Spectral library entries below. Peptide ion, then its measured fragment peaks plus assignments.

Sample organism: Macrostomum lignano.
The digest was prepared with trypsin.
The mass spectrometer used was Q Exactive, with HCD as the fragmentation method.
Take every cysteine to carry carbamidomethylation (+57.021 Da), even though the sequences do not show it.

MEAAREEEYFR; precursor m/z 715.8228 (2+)
102.056 7 immonium E
104.053 26 immonium M
104.107 21
110.072 6
112.087 13 immonium R-NH3
115.087 15
116.071 7
120.081 46 immonium F
122.081 14
129.102 25
134.994 15
136.076 38 immonium Y
147.113 9
157.108 9 y1-H2O
158.093 22 y1-NH3
167.020 10
173.092 6
173.129 8
175.119 100 y1
177.004 6
184.073 25
188.074 14
190.098 10
198.113 12
201.124 7
204.135 8
209.030 17
210.025 8
225.025 12
233.096 34 a2
261.091 43 b2
268.166 9
286.176 9
305.161 19 y2-NH3
317.218 9
322.187 8 y2
332.128 19 b3
371.265 8
399.260 16
441.224 6
485.251 32 y3
559.267 7 b5
585.781 67 y9++
614.293 20 y4
688.307 6 b6
698.305 8
706.818 7 precursor-H2O++
706.841 8
707.303 15 precursor-NH3++
743.336 11 y5
817.350 12 b7
842.510 14
872.379 20 y6
918.396 8 a8
946.393 36 b8
1011.455 8 y7-NH3
1081.458 7 a9
1082.484 12 y8-NH3
1109.457 20 b9
1110.446 8
1153.526 17 y9-NH3
1228.531 15 a10
1256.527 12 b10
1274.527 6
Confidence in the match: 99%